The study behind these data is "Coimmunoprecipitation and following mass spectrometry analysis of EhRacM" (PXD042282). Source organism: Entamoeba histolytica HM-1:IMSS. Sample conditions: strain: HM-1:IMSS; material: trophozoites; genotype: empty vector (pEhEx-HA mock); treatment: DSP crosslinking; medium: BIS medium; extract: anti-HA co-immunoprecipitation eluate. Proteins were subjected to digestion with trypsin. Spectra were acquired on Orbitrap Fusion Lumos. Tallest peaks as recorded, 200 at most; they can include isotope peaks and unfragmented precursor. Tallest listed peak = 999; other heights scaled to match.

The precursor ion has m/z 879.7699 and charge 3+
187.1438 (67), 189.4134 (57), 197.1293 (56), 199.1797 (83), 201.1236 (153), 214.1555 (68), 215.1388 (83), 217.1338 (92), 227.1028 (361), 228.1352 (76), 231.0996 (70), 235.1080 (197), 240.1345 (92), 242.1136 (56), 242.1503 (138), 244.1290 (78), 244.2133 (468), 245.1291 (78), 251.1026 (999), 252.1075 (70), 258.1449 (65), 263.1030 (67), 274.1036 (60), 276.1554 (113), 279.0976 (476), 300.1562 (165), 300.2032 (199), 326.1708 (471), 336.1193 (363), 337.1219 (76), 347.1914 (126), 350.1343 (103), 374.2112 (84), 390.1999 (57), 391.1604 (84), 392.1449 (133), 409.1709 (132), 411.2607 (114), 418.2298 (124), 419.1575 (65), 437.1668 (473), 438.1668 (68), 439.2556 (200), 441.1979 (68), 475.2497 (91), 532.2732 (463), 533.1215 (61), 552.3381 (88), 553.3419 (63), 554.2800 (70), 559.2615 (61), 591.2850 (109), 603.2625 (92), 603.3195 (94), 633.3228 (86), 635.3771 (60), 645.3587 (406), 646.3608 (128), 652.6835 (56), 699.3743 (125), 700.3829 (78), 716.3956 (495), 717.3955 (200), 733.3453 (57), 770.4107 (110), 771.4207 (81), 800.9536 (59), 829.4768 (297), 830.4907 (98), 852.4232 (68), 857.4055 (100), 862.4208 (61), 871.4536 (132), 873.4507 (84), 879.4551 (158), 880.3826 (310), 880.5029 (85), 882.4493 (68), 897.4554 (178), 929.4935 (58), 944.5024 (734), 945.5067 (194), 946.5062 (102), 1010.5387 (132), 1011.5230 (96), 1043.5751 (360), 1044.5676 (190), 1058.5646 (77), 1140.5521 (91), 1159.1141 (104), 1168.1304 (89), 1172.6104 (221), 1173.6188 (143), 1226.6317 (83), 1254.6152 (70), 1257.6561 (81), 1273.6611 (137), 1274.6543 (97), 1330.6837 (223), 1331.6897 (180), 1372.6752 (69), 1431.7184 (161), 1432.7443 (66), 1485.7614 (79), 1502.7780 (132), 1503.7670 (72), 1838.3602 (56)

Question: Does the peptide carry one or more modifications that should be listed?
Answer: Yes. On the peptide: oxidation on M10.

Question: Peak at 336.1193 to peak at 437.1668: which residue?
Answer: The match is threonine (T): gap 101.0475, residue mass 101.0477.

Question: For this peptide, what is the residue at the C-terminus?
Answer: Lysine, K.

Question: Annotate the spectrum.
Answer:
- y2, 276.16
- y3, 347.19
- y4, 418.23
- y5, 532.27
- y6, 645.36
- y7, 716.40
- y8, 829.48
- y9, 944.50
- y10, 1043.58
- y11, 1172.61
- y12, 1273.66
- y13, 1330.68
- y14, 1431.72
- y15, 1502.78
- b2, 279.10
- b3, 336.12
- b4, 437.17
- y2-H2O, 258.14
- y7-NH3, 699.37
- y18-H2O++, 929.49
- b4-H2O, 419.16
- b8-H2O, 857.41
- a2, 251.10
- a4, 409.17
- int PE, 227.10
- int IN, 228.14
- int TE, 231.10
- int DIA, 300.16
- int PEV, 326.17
- int ILM(+15.99), 374.21
- int PEVI, 439.26
- int PEVIL, 552.34
- a2 M+1, 252.11
- b3 M+1, 337.12
- b4 M+1, 438.17
- int PEVIL M+1, 553.34
- y6 M+1, 646.36
- y7-NH3 M+1, 700.38
- y7 M+1, 717.40
- y9 M+1, 945.51
- y9 M+2, 946.51
- y11 M+1, 1173.62
- y12 M+1, 1274.65
- y13 M+1, 1331.69

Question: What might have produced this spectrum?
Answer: DYGTPEVILM(+15.99)ATGTEVDIAINAAEK
Estimated confidence: very strong, 99%

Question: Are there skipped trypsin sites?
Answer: None were missed.

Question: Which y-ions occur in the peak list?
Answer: y2, y3, y4, y5, y6, y7, y8, y9, y10, y11, y12, y13, y14 and y15.